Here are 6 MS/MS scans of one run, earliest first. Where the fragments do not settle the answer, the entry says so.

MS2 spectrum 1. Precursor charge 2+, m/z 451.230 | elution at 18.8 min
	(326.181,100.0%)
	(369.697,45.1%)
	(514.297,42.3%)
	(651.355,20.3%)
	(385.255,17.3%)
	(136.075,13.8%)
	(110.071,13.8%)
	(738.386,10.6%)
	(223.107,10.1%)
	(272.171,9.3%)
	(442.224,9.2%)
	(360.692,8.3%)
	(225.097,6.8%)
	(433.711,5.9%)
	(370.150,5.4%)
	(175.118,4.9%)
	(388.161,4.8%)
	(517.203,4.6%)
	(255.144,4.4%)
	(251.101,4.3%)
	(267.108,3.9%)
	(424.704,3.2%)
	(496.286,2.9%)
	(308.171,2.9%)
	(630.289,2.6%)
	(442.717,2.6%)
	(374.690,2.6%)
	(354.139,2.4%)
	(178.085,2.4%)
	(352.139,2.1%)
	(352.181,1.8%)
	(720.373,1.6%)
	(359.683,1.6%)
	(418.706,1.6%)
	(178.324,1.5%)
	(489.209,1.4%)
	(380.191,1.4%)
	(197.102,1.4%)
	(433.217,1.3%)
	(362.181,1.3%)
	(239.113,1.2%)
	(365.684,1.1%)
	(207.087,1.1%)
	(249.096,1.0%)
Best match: YSHELPR
Confidence: very high, 99%
Not ruled out: n/a
Fragment annotation: 326.181 = y5^2, 369.697 = y6^2, 514.297 = y4, 651.355 = y5, 385.255 = y3, 136.075 = imm. Y, 110.071 = imm. H, 738.386 = y6, 223.107 = a2, 272.171 = y2, 442.224 = p-18^2, 360.692 = y6-18^2, 225.097 = int SH, 370.150 = b3-18, 175.118 = y1, 388.161 = b3, 517.203 = b4, 255.144 = y2-17, 251.101 = b2, 267.108 = int HE, 496.286 = y4-18, 630.289 = b5, 442.717 = p-17^2, 354.139 = int SHE, 720.373 = y6-18, 489.209 = a4, 380.191 = int HEL, 197.102 = int SH-28, 362.181 = int HEL-18, 239.113 = int HE-28, 207.087 = int SH-18, 249.096 = int HE-18

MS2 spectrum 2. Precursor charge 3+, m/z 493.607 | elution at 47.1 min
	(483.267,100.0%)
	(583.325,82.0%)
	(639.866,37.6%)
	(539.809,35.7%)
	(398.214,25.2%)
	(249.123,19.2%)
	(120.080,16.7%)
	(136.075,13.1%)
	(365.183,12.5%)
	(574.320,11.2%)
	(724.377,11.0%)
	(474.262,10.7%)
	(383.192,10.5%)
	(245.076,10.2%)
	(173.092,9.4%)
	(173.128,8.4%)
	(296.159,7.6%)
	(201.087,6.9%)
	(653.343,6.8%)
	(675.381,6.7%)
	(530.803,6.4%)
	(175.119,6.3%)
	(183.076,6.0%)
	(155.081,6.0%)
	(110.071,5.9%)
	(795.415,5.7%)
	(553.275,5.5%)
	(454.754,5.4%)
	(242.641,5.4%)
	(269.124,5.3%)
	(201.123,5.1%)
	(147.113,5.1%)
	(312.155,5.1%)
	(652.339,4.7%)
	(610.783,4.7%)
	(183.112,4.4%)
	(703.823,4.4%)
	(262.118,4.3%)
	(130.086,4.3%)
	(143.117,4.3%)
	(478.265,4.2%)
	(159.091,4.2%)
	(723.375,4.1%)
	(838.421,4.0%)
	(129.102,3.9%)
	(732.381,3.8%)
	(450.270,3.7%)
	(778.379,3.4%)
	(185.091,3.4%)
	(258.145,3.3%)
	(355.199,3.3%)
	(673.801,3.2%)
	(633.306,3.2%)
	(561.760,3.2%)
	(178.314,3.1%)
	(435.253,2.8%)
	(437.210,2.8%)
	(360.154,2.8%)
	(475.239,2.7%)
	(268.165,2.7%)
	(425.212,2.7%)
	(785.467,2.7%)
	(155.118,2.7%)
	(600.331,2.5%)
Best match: EALSIGIPVDH[+15.9949]RR
Confidence: moderate, 70%
Not ruled out: n/a
Fragment annotation: 483.267 = y8^2, 583.325 = y10^2, 639.866 = y11^2, 539.809 = y9^2, 398.214 = y6^2, 574.320 = y10-18^2, 474.262 = y8-18^2, 383.192 = b4-18, 173.092 = a2, 173.128 = int LS-28, 296.159 = b3-18, 201.087 = b2, 675.381 = y12^2, 530.803 = y9-18^2, 175.119 = y1, 183.076 = b2-18, 110.071 = imm. H, 795.415 = y6, 454.754 = y7^2, 242.641 = y3^2, 201.123 = int LS, 312.155 = int PVD, 183.112 = int LS-18, 258.145 = int SIG, 268.165 = int GIP

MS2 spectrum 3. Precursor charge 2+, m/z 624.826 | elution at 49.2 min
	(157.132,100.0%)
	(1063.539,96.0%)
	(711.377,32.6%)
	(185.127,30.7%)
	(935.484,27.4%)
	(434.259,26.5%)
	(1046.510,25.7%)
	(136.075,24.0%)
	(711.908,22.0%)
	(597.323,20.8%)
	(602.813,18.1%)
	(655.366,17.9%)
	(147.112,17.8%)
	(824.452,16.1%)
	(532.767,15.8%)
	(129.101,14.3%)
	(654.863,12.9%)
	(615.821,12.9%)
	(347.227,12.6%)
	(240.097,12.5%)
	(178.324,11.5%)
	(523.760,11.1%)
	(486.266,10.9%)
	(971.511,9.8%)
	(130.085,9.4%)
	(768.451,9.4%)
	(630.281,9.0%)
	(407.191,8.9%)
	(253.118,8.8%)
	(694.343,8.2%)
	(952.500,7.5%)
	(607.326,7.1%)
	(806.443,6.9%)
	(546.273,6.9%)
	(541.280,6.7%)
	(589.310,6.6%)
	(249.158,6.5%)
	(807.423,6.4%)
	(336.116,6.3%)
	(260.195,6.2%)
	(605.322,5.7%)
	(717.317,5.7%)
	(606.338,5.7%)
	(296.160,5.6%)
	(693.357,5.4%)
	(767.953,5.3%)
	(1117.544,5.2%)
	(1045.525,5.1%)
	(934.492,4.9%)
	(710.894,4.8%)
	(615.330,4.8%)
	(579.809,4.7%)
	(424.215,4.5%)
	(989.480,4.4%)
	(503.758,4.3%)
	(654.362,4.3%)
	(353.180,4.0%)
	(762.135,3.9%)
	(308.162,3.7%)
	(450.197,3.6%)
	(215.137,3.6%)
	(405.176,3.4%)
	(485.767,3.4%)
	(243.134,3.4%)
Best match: ALEQ[-17.0265]LNYSSIK
Confidence: moderate, 65%
Not ruled out: n/a
Fragment annotation: 157.132 = a2, 711.377 = y6, 185.127 = b2, 935.484 = y8, 434.259 = y4, 1046.510 = y9-18, 136.075 = imm. Y, 597.323 = y5, 147.112 = y1, 824.452 = y7, 532.767 = y9^2, 129.101 = y1-18, 615.821 = p-18^2, 347.227 = y3, 523.760 = y9-18^2, 130.085 = y1-17, 407.191 = b4-18, 694.343 = y6-17, 806.443 = y7-18, 589.310 = y10^2, 807.423 = y7-17, 260.195 = y2, 296.160 = b3-18, 693.357 = y6-18, 215.137 = int LE-28, 243.134 = int LE

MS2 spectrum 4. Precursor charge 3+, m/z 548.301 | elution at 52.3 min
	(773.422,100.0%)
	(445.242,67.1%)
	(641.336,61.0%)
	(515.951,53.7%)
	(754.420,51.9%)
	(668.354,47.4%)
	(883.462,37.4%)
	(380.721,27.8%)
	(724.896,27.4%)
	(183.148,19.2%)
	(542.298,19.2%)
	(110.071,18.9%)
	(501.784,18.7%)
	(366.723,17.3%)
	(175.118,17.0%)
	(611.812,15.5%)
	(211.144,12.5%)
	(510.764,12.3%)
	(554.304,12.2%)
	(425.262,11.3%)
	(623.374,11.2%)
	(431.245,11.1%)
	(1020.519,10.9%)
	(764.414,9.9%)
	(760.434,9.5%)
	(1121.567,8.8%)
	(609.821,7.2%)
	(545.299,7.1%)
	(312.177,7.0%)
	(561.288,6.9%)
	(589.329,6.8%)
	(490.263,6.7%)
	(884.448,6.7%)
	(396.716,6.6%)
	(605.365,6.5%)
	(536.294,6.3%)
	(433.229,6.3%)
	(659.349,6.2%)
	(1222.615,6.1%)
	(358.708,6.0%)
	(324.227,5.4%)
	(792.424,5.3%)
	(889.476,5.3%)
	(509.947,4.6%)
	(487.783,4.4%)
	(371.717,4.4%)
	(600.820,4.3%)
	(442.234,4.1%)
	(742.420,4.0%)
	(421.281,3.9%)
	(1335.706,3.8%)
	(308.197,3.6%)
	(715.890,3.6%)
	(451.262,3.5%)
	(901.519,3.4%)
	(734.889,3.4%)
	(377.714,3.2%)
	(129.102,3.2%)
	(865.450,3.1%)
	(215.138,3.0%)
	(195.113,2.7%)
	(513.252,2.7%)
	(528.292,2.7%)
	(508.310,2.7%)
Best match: PPILTTHELSEIHR
Confidence: very high, 99%
Not ruled out: n/a
Fragment annotation: 773.422 = y13^2, 445.242 = b8^2, 641.336 = y5, 515.951 = y13^3, 754.420 = y6, 668.354 = y11^2, 883.462 = y7, 380.721 = b7^2, 724.896 = y12^2, 183.148 = int PI-28, 542.298 = p-18^3, 110.071 = imm. H, 501.784 = b9^2, 175.118 = y1, 611.812 = y10^2, 211.144 = int PI, 510.764 = y8^2, 554.304 = y4, 425.262 = y3, 623.374 = b6, 1020.519 = y8, 764.414 = y13-18^2, 760.434 = b7, 1121.567 = y9, 609.821 = b11^2, 545.299 = b10^2, 312.177 = y2, 561.288 = y9^2, 605.365 = b6-18, 536.294 = y4-18, 433.229 = y7-18^2, 659.349 = y11-18^2, 1222.615 = y10, 324.227 = int PIL, 889.476 = b8, 371.717 = b7-18^2, 600.820 = b11-18^2, 442.234 = y7^2, 742.420 = b7-18, 421.281 = b4, 1335.706 = y11, 308.197 = b3, 715.890 = y12-18^2, 734.889 = b13^2, 377.714 = y6^2, 865.450 = y7-18, 215.138 = int LT, 195.113 = b2

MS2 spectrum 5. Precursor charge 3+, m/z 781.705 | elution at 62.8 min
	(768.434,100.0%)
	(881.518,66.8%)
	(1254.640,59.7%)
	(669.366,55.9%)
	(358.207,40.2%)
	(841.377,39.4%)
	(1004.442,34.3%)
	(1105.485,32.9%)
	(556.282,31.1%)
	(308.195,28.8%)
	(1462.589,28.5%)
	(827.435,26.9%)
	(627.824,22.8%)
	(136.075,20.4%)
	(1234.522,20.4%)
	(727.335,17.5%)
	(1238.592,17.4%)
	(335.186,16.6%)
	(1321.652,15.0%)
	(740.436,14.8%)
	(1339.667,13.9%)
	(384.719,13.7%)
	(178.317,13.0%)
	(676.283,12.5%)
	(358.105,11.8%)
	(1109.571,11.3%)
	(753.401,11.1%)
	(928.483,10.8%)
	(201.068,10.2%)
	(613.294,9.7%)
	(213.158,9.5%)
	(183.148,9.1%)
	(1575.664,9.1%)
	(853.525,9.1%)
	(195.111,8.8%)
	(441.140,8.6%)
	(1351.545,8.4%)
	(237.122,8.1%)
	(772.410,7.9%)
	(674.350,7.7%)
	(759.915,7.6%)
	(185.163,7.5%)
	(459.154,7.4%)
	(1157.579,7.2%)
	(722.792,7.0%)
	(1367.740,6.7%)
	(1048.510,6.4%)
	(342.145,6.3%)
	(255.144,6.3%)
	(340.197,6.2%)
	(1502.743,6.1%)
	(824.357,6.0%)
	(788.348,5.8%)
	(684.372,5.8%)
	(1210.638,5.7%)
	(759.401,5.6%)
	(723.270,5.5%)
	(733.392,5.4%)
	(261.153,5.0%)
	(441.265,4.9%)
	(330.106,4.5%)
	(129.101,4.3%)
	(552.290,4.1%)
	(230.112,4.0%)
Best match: RGDNIIVIC[+125.0477]ETYNNDGT[-18.0106]PNK
Confidence: low, 50%
Not ruled out: RGDNIIVIC[+125.0477]ETYNND[-18.0106]GTPNK (low, 40%)
Fragment annotation, taking the likeliest candidate: 768.434 = b7, 881.518 = b8, 669.366 = b6, 358.207 = y3, 841.377 = y8, 1004.442 = y9, 1105.485 = y10, 556.282 = b5, 1462.589 = y12, 136.075 = imm. Y, 1234.522 = y11, 727.335 = y7, 335.186 = b6^2, 1321.652 = b11-18, 740.436 = a7, 1339.667 = b11, 384.719 = b7^2, 358.105 = int C[+125.0477]E, 1109.571 = b9, 613.294 = y6, 213.158 = int IV, 1575.664 = y13, 853.525 = a8, 441.140 = int C[+125.0477]ET-18, 185.163 = int IV-28, 459.154 = int C[+125.0477]ET, 722.792 = y12-18^2, 342.145 = int IC[+125.0477], 340.197 = y3-18, 1502.743 = b12, 824.357 = y8-17, 788.348 = y13^2, 261.153 = y2, 441.265 = b8^2, 129.101 = y1-18

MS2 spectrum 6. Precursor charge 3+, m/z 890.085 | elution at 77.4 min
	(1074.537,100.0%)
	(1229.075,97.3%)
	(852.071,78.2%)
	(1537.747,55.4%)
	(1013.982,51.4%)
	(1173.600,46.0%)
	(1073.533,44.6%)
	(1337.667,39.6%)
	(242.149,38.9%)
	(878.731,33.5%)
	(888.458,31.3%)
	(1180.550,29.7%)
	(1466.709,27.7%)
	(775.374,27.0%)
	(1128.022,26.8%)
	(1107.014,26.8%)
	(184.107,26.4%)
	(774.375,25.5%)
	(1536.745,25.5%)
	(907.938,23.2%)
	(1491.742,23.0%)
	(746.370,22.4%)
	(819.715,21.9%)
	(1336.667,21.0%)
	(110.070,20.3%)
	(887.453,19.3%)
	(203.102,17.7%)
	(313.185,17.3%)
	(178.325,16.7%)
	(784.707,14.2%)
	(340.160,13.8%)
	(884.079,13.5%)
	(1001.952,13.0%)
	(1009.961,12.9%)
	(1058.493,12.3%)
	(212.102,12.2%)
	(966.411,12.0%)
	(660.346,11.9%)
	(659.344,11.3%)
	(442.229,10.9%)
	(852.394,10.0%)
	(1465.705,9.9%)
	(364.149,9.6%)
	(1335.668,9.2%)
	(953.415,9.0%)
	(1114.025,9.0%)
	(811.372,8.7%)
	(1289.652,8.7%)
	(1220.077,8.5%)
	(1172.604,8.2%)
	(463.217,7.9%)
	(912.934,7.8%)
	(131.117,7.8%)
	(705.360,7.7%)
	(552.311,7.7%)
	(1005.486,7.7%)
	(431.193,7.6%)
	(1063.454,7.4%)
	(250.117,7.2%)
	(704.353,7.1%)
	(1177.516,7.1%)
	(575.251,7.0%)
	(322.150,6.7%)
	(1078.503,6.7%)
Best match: NPPFGEPDWHPGSNEQVLDLVHPS
Confidence: high, 90%
Not ruled out: n/a
Fragment annotation: 1229.075 = y22^2, 852.071 = y23^3, 1013.982 = y18^2, 1337.667 = y12, 1180.550 = y21^2, 1107.014 = y20^2, 184.107 = a2, 907.938 = y16^2, 1491.742 = y14, 746.370 = y14^2, 819.715 = y22^3, 110.070 = imm. H, 203.102 = y2, 340.160 = y3, 884.079 = p-18^3, 212.102 = b2, 1220.077 = y22-18^2, 552.311 = y5, 431.193 = int PFGE, 322.150 = y3-18, 1078.503 = y19^2

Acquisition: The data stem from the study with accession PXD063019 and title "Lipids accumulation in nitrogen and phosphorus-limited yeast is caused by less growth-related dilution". The study's record names Yarrowia lipolytica and Rhodotorula toruloides. Experimental condition: strain: IFO0880; material: cells; method: label-free data-dependent acquisition, Orbitrap Fusion Lumos. The proteins had been digested by trypsin. Spectra were acquired by HCD fragmentation.